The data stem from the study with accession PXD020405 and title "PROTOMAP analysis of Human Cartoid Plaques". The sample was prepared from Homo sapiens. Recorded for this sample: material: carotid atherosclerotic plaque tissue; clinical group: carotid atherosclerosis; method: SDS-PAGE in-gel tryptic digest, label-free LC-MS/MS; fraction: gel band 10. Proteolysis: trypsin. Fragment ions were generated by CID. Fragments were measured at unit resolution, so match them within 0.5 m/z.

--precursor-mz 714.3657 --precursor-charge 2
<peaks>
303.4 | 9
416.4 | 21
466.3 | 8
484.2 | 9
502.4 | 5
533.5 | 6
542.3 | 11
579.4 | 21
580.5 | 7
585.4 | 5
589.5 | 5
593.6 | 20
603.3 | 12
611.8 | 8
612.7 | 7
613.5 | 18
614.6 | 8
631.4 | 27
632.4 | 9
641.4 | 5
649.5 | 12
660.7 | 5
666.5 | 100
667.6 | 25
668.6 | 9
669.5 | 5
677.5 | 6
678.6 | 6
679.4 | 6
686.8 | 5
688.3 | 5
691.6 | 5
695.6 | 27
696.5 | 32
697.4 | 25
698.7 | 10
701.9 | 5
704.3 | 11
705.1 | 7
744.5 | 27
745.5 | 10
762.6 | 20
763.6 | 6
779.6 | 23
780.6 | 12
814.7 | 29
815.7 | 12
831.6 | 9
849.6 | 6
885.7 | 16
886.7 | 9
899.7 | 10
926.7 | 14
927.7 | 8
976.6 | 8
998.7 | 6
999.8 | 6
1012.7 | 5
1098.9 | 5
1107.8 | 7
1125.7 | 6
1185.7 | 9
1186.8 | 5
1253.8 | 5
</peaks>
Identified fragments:
* 303.4 = y2+ +QR
* 416.4 = y3+ +L
* 579.4 = y4+ +Y
* 666.5 = y5+ +S
* 779.6 = y6+ +I
* 926.7 = y7+ +F
* 1098.9 = y8+ +D[+57.0215]
* 1185.7 = y9+ +S
* 593.6 = y9++
* 502.4 = b4+
* 762.6 = b6+ +FI
* 849.6 = b7+ +S
* 1012.7 = b8+ +Y
* 1125.7 = b9+ +L
* 1253.8 = b10+ +Q
* 631.4 = b5-H2O+
* 744.5 = b6-H2O+
* 831.6 = b7-H2O+
* 1107.8 = b9-H2O+
* 649.5 = b5+ or y5-NH3+
* 580.5 = y4+ isotope
* 632.4 = b5-H2O+ isotope
* 667.6 = y5+ isotope
* 745.5 = b6-H2O+ isotope
* 763.6 = b6+ isotope
* 780.6 = y6+ isotope
* 927.7 = y7+ isotope
* 1186.8 = y9+ isotope
Sequences that fit:
1. ELSD[+57.0215]FISYLQR - 0.80
2. [+57.0215]-ELSDFISYLQR - 0.05
The doubt is over which residue is modified.
Protein match: Protein disulfide-isomerase A3 (PDIA3, P30101)